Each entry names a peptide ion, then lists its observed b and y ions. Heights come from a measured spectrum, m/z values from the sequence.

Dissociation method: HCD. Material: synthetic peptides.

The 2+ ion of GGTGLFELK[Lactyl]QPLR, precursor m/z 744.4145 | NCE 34
(1272.731 0.10) y10
(1215.710 0.11) y9
(1102.625 1.00) y8
(955.557 0.63) y7
(826.515 0.45) y6
(775.398 0.02) b8
(713.430 0.41) y5
(533.272 0.01) b6
(513.314 0.21) y4
(488.261 0.02) b9++
(478.282 0.02) y7++
(413.761 0.02) y6++
(386.203 0.08) b5
(385.256 0.34) y3
(288.203 0.05) y2
(273.119 0.10) b4
(216.098 0.05) b3
(175.119 0.24) y1
(115.050 0.01) b2

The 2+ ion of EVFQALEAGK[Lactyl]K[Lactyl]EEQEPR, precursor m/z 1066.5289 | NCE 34
(1628.813 0.26) y13
(1557.776 0.37) y12
(1444.691 0.77) y11
(1315.649 1.00) y10
(1244.612 0.95) y9
(1187.590 0.25) y8
(987.474 0.51) y7
(787.358 0.20) y6
(658.328 0.18) y10++
(658.315 0.18) y5
(575.282 0.17) b5
(529.273 0.21) y4
(401.214 0.13) y3
(376.187 0.11) b3
(272.172 0.65) y2
(229.118 0.24) b2
(175.119 0.51) y1

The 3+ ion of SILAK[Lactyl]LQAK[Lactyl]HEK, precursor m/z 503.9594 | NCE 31
(1196.663 0.02) y9
(1125.626 0.14) y8
(925.510 0.68) y7
(897.540 0.02) b8
(812.426 0.49) y6
(711.919 0.01) y11++
(698.445 0.04) b6
(684.367 0.39) y5
(655.377 1.00) y10++
(613.330 0.18) y4
(598.835 0.66) y9++
(585.361 0.03) b5
(563.317 0.54) y8++
(549.332 0.01) b9++
(463.259 0.06) y7++
(413.214 0.33) y3
(406.717 0.02) y6++
(385.245 0.80) b4
(342.687 0.01) y5++
(314.207 0.13) b3
(276.155 0.15) y2
(207.111 0.06) y3++
(201.123 0.84) b2
(147.113 0.27) y1

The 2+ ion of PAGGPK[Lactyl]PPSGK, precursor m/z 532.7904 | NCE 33
(967.521 0.32) y10
(918.468 0.01) b10
(896.484 0.43) y9
(861.446 0.02) b9
(839.462 0.08) y8
(782.441 0.13) y7
(685.388 0.03) y6
(677.362 0.02) b7
(580.309 0.16) b6
(485.272 1.00) y5
(484.264 0.02) y10++
(448.745 0.01) y9++
(420.235 0.05) y8++
(391.724 0.10) y7++
(388.219 0.09) y4
(380.193 0.02) b5
(339.184 0.01) b7++
(291.166 0.04) y3
(290.658 0.02) b6++
(283.140 0.11) b4
(226.119 0.09) b3
(204.134 0.07) y2
(169.097 0.21) b2
(147.113 0.03) y1

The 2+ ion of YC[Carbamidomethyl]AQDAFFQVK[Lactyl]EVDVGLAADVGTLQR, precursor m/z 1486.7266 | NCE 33
(1742.928 0.23) y16
(1542.812 0.24) y15
(1413.770 0.21) y14
(1314.701 0.62) y13
(1199.674 0.57) y12
(1100.606 0.56) y11
(930.500 0.39) y9
(859.463 0.37) y8
(788.426 0.16) y7
(673.399 1.00) y6
(574.331 0.42) y5
(303.178 0.19) y2
(175.119 0.32) y1

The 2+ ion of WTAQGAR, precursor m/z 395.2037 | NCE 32
(615.289 0.01) b6
(603.321 0.84) y6
(502.273 1.00) y5
(487.230 0.01) b4
(431.236 0.31) y4
(359.171 0.04) b3
(303.178 0.34) y3
(302.164 0.01) y6++
(288.134 0.13) b2
(251.640 0.01) y5++
(246.156 0.04) y2
(175.119 0.17) y1

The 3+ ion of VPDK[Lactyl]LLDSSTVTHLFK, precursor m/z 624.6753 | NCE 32
(1560.863 0.01) y13
(1360.747 0.04) y12
(1328.694 0.02) b12
(1247.663 0.14) y11
(1134.579 0.22) y10
(1128.578 0.03) b10
(1027.531 0.02) b9
(1019.552 0.15) y9
(940.499 0.10) b8
(932.520 0.28) y8
(886.975 0.14) y15++
(863.457 0.01) b15++
(853.467 0.32) b7
(845.488 0.44) y7
(838.449 0.04) y14++
(789.922 0.02) b14++
(780.935 0.04) y13++
(744.440 0.54) y6
(738.440 0.23) b6
(733.380 0.07) b13++
(680.877 0.04) y12++
(664.851 0.01) b12++
(645.372 1.00) y5
(625.356 0.85) b5
(624.335 0.23) y11++
(614.327 0.01) b11++
(567.793 0.09) y10++
(544.324 0.26) y4
(514.269 0.03) b9++
(512.271 0.30) b4
(510.280 0.19) y9++
(470.753 0.02) b8++
(466.764 0.17) y8++
(427.237 0.11) b7++
(423.248 0.17) y7++
(407.265 0.32) y3
(372.724 0.10) y6++
(369.723 0.07) b6++
(323.190 0.15) y5++
(313.181 0.03) b5++
(312.155 0.05) b3
(294.181 0.44) y2
(272.666 0.07) y4++
(256.639 0.01) b4++
(204.136 0.01) y3++
(197.128 0.26) b2
(147.113 0.48) y1

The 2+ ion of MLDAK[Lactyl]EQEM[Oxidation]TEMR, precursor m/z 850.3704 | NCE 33
(1455.609 0.38) y11
(1340.582 0.23) y10
(1269.545 0.26) y9
(1069.429 1.00) y8
(940.386 0.57) y7
(812.328 0.38) y6
(536.250 0.25) y4
(431.196 0.16) b4
(360.159 1.00) b3
(306.159 0.61) y2
(245.132 0.50) b2
(175.119 0.70) y1